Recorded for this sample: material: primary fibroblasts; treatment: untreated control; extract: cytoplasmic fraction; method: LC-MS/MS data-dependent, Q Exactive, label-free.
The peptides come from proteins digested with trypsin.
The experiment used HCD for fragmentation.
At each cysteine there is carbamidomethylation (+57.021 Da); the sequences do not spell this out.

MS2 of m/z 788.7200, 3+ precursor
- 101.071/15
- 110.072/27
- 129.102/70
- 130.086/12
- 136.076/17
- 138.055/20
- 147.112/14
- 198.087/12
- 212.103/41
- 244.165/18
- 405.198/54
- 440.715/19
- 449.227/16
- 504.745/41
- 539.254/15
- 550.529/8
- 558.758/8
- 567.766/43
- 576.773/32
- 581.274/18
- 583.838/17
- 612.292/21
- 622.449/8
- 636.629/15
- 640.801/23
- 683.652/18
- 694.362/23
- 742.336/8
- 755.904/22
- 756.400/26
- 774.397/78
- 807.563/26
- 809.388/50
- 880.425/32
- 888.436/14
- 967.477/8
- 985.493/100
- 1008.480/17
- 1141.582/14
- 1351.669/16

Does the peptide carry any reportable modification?
No, none to report.

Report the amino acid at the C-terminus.
It is lysine (K).

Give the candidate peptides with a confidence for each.
REHASIDAQSGAGVPNPSTSASPK - confident, 99%

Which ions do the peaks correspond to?
immonium Q at 101.071; immonium H at 110.072; y1-H2O at 129.102; y1-NH3 at 130.086; y1 at 147.112; internal-PN at 212.103; y2 at 244.165; b7^2 at 405.198; b8^2 at 440.715; b9^2 at 504.745; b10-H2O^2 at 539.254; b11-H2O^2 at 567.766; b11^2 at 576.773; b5 at 581.274; b12^2 at 612.292; b13^2 at 640.801; b6 at 694.362; y8 at 774.397; b7 at 809.388; b8 at 880.425; y9 at 888.436; y10-H2O at 967.477; y10 at 985.493; b9 at 1008.480; y12 at 1141.582

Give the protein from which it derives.
NAD-dependent protein deacetylase sirtuin-2 (SIRT2, Q8IXJ6), residues 347 to 370.

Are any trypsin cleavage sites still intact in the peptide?
The peptide has 1, after R1.